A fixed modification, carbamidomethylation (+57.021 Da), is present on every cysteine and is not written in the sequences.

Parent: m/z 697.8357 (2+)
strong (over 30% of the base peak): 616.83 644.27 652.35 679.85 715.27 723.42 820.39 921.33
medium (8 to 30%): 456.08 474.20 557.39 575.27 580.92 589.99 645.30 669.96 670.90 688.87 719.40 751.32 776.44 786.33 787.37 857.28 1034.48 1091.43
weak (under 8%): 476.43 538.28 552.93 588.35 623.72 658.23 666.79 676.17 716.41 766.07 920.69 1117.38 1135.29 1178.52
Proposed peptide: DTSGLTTENSELK 0.99
Calculated mass: 1393.6573 Da | Neutral mass: 1393.657 Da | Stretches of unproven order: D1-T2, E8-N9, S10-E11, L12-K13
Marked peaks:
921.33 → y8
820.39 → y7
589.99 → y11++ or y5
688.87 → prec-H2O++
474.20 → b5
719.40 → y6
580.92 → y11-H2O++
1091.43 → y10
575.27 → b6
456.08 → b5-H2O
1034.48 → y9
557.39 → b6-H2O
676.17 → b7
1117.38 → b11-H2O
1135.29 → b11
1178.52 → y11
476.43 → y4
658.23 → b7-H2O

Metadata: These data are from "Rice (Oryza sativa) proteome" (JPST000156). Sampled organism(s): Oryza sativa. Experimental condition: material: undifferentiated cultured cells; extract: tryptic digest; fraction: SCX fraction 1. Protease: trypsin. Spectrometer: LTQ Orbitrap. Fragment tolerance: 0.5 m/z.